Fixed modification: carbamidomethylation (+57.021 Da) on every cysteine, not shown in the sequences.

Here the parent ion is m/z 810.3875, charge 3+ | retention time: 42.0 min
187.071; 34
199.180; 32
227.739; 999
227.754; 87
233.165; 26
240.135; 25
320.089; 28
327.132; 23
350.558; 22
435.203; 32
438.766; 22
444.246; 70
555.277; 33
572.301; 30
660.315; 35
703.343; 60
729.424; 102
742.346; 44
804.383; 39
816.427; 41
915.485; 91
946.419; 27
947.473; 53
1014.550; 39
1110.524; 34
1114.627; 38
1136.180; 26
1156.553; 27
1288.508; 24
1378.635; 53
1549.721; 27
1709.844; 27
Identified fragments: 444.246 is y4; 703.343 is y6; 947.473 is y8; 816.427 is y7; 804.383 is p-H2O(3+); 660.315 is b13(2+); 1110.524 is y9; 555.277 is y5-NH3; 572.301 is y5; 1156.553 is b12
First choice: QYVGAAHGMAGIYYMLMQPEAK (90%)
Theoretical neutral mass: 2428.1378 Da; Mass error: +1.2 ppm; Intensity explained: 19%; Bonds covered: 7 of 21; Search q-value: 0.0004; Measured neutral mass: 2428.141 Da; Stretches of unproven order: Q1-I12, P19-K22

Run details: The proteins were cleaved with trypsin. The spectra were recorded with HCD fragmentation.